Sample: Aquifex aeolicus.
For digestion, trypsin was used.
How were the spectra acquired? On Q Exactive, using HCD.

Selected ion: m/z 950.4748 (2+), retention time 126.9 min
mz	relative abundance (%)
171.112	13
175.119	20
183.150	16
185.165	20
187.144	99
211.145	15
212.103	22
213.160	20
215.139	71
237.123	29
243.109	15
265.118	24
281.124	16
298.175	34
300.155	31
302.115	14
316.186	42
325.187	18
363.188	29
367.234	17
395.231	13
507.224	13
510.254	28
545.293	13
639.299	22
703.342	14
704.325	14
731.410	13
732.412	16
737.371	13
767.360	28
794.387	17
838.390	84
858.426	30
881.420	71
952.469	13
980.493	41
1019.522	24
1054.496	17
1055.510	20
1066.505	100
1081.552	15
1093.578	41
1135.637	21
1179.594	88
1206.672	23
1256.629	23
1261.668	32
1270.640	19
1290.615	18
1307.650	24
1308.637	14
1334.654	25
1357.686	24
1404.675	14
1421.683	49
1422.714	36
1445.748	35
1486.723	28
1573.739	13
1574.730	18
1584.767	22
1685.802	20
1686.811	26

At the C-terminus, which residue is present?
Lysine [K].

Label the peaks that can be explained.
  1066.505 y9
  187.144 a2
  1179.594 y10
  838.390 y7
  215.139 b2
  1421.683 y12
  316.186 b3
  298.175 b3-H2O
  237.123 internal-TY-CO
  363.188 y3
  767.360 y6
  510.254 y4
  1686.811 y14 M+1
  1307.650 y11
  265.118 internal-TY
  639.299 y5
  1584.767 y13
  1685.802 y14
  1290.615 y11-NH3
  243.109 internal-NQ
  1404.675 y12-NH3
  704.325 b6-NH3
  703.342 b6-H2O

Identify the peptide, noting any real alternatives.
TITYNQIDIAQEFSEK
Chance of being right: 0.99
Further peaks fit a co-eluting peptide: ELGIETYLVSGSESSTVK, 2+, precursor 949.98. Ions: b3 300.155, y7 737.371, y8 794.387, y9 881.420, y10 980.493, y11 1093.578, y12 1256.629, y13 1357.686, y14 1486.723